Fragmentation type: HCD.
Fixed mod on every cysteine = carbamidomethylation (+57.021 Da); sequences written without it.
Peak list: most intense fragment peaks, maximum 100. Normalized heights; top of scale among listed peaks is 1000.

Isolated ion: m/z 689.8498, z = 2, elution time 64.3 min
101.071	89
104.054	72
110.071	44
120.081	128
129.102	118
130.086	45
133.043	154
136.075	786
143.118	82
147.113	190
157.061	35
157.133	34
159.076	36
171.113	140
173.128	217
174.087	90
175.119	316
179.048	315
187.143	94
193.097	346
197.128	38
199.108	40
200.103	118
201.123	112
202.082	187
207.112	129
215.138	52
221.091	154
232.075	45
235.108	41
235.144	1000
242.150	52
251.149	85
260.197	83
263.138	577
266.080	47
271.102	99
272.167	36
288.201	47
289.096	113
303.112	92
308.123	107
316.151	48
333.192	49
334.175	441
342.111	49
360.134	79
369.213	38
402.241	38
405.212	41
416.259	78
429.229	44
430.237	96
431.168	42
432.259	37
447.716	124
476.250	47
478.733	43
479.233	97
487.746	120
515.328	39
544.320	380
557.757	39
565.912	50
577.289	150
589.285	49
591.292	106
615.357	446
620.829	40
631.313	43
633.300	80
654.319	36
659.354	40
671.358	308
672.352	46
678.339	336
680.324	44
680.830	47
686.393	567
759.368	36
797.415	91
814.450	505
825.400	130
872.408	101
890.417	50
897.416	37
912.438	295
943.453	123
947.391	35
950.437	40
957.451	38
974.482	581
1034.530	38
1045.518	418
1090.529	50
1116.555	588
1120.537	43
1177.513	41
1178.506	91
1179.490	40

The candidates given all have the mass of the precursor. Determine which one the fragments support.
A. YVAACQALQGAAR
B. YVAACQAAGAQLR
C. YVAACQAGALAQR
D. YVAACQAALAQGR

Best fit: B

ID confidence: 99%
Assigned peaks:
- 101.07: imm(Q)
- 133.04: imm(C(cam))
- 136.08: imm(Y)
- 143.12: internal VA-CO
- 171.11: internal VA
- 175.12: y1
- 200.10: internal QA
- 232.08: internal AC
- 235.14: a2
- 242.15: internal QL
- 263.14: b2
- 288.20: y2
- 289.10: internal CQ
- 303.11: internal AAC
- 334.18: b3
- 360.13: internal ACQ
- 405.21: b4
- 416.26: y3
- 431.17: internal AACQ
- 479.23: y9-NH3^2
- 487.75: y9^2
- 544.32: y5
- 615.36: y6
- 686.39: y7
- 814.45: y8
- 957.45: y9-NH3
- 974.48: y9
- 1045.52: y10
- 1116.56: y11